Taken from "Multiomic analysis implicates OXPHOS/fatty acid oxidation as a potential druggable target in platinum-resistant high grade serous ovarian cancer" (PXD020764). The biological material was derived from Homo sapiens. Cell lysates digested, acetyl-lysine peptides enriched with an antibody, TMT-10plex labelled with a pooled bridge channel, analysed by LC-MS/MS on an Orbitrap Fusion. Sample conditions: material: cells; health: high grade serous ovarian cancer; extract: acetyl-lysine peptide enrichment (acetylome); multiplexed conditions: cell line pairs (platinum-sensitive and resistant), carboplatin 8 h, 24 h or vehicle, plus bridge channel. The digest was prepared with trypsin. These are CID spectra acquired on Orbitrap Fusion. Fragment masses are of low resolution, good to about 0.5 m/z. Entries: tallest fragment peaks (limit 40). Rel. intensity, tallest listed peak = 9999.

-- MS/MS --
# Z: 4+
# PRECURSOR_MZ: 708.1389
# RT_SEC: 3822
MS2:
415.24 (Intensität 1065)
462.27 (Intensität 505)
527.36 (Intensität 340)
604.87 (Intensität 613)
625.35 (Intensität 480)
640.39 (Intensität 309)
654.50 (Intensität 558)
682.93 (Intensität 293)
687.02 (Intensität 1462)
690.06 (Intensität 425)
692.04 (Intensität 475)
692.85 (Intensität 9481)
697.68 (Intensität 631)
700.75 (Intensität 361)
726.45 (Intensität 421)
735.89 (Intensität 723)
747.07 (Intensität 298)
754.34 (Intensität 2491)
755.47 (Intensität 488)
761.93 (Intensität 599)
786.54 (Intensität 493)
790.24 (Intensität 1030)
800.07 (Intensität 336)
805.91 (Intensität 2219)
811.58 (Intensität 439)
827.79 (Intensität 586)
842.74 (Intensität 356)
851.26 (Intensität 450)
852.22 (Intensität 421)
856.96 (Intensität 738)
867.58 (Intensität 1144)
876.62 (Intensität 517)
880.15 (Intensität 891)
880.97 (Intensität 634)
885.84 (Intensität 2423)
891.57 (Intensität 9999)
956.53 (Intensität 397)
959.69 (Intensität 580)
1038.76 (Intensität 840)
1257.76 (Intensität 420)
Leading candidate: [TMT6plex]-GQPLEPK[TMT6plex]VYTMGPPREELSSR - 99%
Elemental formula: C119[13C]8H207N31[15N]2O37S; Mass error: +0.2 ppm; Share of listed intensity explained: 54%; Cleavages seen: 8 of 20; Observed mass: 2828.526 Da; Stretches of unproven order: G1-Q2, P3-L4, P6-K7, Y9-T10, M11-E17, L18-S20
Explained peaks:
* 462.27 = y4
* 761.93 = y13²⁺
* 811.58 = y14²⁺
* 1038.76 = y16²⁺
* 692.85 = y16³⁺
* 805.91 = y19³⁺
* 415.24 = b2
* 625.35 = b4
* 754.34 = b5
* 604.87 = b7²⁺
* 786.54 = b10²⁺
* 790.24 = b17³⁺
* 885.84 = b20³⁺
* 956.53 = y8-NH3
* 726.45 = a5
* 687.02 = y16-H2O³⁺ or y16-NH3³⁺
* 755.47 = b5 M+1